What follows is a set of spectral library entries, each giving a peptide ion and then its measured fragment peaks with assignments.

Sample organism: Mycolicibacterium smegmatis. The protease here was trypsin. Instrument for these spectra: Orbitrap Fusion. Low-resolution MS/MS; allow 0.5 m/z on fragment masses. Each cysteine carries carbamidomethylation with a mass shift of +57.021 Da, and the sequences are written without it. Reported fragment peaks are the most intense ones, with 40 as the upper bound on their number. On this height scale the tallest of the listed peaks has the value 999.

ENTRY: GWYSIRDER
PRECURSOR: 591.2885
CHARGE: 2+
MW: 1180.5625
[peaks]
pico 129.10 intens. 174
pico 130.05 intens. 96
pico 132.11 intens. 100
pico 136.06 intens. 175 = imm(Y)
pico 147.11 intens. 59
pico 157.10 intens. 47 = y1-H2O
pico 158.09 intens. 46
pico 159.11 intens. 87 = imm(W)
pico 175.12 intens. 326 = y1
pico 187.14 intens. 83
pico 215.23 intens. 48
pico 216.17 intens. 190 = a2
pico 239.15 intens. 52
pico 240.24 intens. 54
pico 244.14 intens. 263 = b2
pico 269.26 intens. 45
pico 286.13 intens. 69 = y2-H2O
pico 287.21 intens. 52
pico 304.22 intens. 999 = y2
pico 305.18 intens. 91
pico 419.23 intens. 54 = y3
pico 424.09 intens. 67
pico 452.30 intens. 58
pico 469.96 intens. 63 = y7 2+
pico 559.35 intens. 49
pico 573.59 intens. 68
pico 582.13 intens. 64
pico 583.00 intens. 66
pico 758.43 intens. 187 = y6-NH3
pico 759.39 intens. 49 = y6-NH3 isotope
pico 763.36 intens. 55 = b6
pico 765.48 intens. 49
pico 806.44 intens. 152
pico 878.51 intens. 596 = b7
pico 879.40 intens. 192 = b7 isotope
pico 921.51 intens. 177 = y7-NH3
pico 922.44 intens. 55 = y7-NH3 isotope
pico 979.51 intens. 55 = a8
pico 1007.47 intens. 48 = b8
pico 1025.55 intens. 54
Probability: 99%

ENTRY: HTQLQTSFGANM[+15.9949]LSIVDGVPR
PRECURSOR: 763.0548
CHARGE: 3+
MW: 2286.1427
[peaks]
pico 129.11 intens. 298
pico 130.15 intens. 270
pico 136.04 intens. 419
pico 159.11 intens. 323
pico 169.07 intens. 359
pico 175.15 intens. 323 = y1
pico 185.19 intens. 192
pico 187.10 intens. 207
pico 199.24 intens. 197
pico 201.11 intens. 189
pico 233.17 intens. 238
pico 239.14 intens. 211 = b2
pico 272.21 intens. 999 = y2
pico 284.09 intens. 304
pico 302.10 intens. 306
pico 344.11 intens. 211
pico 355.17 intens. 412 = b6 2+
pico 428.24 intens. 762 = y4
pico 490.32 intens. 328
pico 500.95 intens. 209 = b9 2+
pico 543.29 intens. 287 = y5
pico 584.30 intens. 276 = b11-H2O 2+
pico 608.30 intens. 248 = b5
pico 641.04 intens. 252
pico 642.38 intens. 458 = y6
pico 666.65 intens. 418 = b12 2+
pico 667.33 intens. 196
pico 685.42 intens. 478
pico 686.39 intens. 187
pico 717.53 intens. 198
pico 755.49 intens. 309 = y7
pico 842.44 intens. 897 = y8
pico 843.48 intens. 312 = y8 isotope
pico 844.46 intens. 193
pico 848.53 intens. 235
pico 919.59 intens. 245
pico 955.59 intens. 356 = y9
pico 990.55 intens. 203
pico 1010.50 intens. 267
pico 1011.45 intens. 377
Probability: 99%

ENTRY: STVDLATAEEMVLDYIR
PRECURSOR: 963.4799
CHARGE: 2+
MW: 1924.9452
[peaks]
pico 159.06 intens. 256
pico 173.13 intens. 329
pico 175.14 intens. 594 = y1
pico 189.13 intens. 750 = b2
pico 201.16 intens. 544
pico 229.20 intens. 264
pico 242.17 intens. 237
pico 270.13 intens. 281 = b3-H2O
pico 316.19 intens. 496
pico 360.26 intens. 255
pico 374.16 intens. 267
pico 383.19 intens. 260
pico 385.25 intens. 679 = b4-H2O
pico 399.20 intens. 393
pico 403.20 intens. 574 = b4
pico 451.34 intens. 550 = y3
pico 452.31 intens. 293
pico 470.22 intens. 250
pico 489.23 intens. 272
pico 498.24 intens. 246 = b5-H2O
pico 541.41 intens. 276
pico 566.16 intens. 562 = y4
pico 569.21 intens. 266 = b6-H2O
pico 679.39 intens. 516 = y5
pico 680.34 intens. 273 = y5 isotope
pico 778.39 intens. 266 = y6
pico 909.60 intens. 348 = y7
pico 970.66 intens. 312
pico 1038.63 intens. 616 = y8
pico 1039.60 intens. 311 = y8 isotope
pico 1081.53 intens. 550
pico 1082.44 intens. 999
pico 1167.55 intens. 617 = y9
pico 1168.57 intens. 612
pico 1238.62 intens. 568 = y10
pico 1239.59 intens. 535 = y10 isotope
pico 1339.74 intens. 905 = y11
pico 1340.68 intens. 558 = y11 isotope
pico 1410.75 intens. 322 = y12
pico 1411.80 intens. 423
Probability: 99%

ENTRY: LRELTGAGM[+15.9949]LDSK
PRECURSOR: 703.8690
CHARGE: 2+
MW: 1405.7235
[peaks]
pico 129.15 intens. 140 = y1-H2O
pico 130.11 intens. 109
pico 147.15 intens. 128 = y1
pico 216.12 intens. 78 = y2-H2O
pico 234.15 intens. 410 = y2
pico 235.16 intens. 135
pico 236.12 intens. 37
pico 253.25 intens. 59 = b2-NH3
pico 254.11 intens. 37
pico 270.16 intens. 46 = b2
pico 349.18 intens. 78 = y3
pico 382.24 intens. 46 = b3-NH3
pico 399.99 intens. 39
pico 462.28 intens. 39 = y4
pico 474.12 intens. 41
pico 484.33 intens. 59 = a4
pico 637.67 intens. 86
pico 638.46 intens. 40
pico 663.74 intens. 107
pico 664.56 intens. 43
pico 672.01 intens. 287
pico 673.04 intens. 999
pico 674.08 intens. 64
pico 705.95 intens. 92
pico 714.56 intens. 37
pico 798.44 intens. 51 = b8
pico 799.51 intens. 53
pico 800.50 intens. 47
pico 855.50 intens. 45
pico 882.51 intens. 45
pico 946.61 intens. 33
pico 947.61 intens. 76
pico 967.57 intens. 35
pico 968.70 intens. 41
pico 1109.61 intens. 63
pico 1110.60 intens. 140
pico 1111.64 intens. 229
pico 1112.64 intens. 64
pico 1175.63 intens. 130
pico 1176.54 intens. 57
Probability: 99%